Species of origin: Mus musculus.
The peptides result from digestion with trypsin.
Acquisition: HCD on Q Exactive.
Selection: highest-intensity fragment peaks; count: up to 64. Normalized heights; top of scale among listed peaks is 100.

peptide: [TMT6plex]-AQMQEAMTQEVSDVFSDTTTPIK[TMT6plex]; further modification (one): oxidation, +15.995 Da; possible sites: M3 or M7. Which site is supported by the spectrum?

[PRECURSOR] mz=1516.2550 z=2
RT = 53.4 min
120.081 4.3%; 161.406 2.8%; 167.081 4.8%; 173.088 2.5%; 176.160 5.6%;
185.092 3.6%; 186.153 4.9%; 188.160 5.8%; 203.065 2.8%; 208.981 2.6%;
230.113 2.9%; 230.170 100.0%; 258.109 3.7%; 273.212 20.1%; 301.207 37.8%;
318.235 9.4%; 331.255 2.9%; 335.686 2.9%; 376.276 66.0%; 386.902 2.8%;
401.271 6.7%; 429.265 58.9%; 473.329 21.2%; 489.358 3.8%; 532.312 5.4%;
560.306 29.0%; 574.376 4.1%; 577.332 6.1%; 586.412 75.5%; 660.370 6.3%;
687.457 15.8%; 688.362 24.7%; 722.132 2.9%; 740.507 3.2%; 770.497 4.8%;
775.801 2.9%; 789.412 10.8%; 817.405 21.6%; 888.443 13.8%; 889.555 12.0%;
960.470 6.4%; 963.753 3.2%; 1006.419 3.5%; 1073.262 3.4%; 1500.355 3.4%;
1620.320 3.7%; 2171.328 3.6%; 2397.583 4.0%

Ion(s) b3 at 560.306, b4 at 688.362 and b5 at 817.405: match for M7, no match for M3. The residue carrying it is M7: [TMT6plex]-AQMQEAM[Oxidation]TQEVSDVFSDTTTPIK[TMT6plex].

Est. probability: 99%
Labelled peaks:
F immonium: 120.081
internal-SD: 203.065
internal-TQ: 230.113
whole tag: 230.170
internal-QE: 258.109
a1: 273.212
b1: 301.207
y1: 376.276
a2: 401.271
b2: 429.265
y2: 489.358
a3: 532.312
b3: 560.306
y3: 586.412
a4: 660.370
y4: 687.457
b4: 688.362
y5-H2O: 770.497
a5: 789.412
b5: 817.405
b6: 888.443
y6: 889.555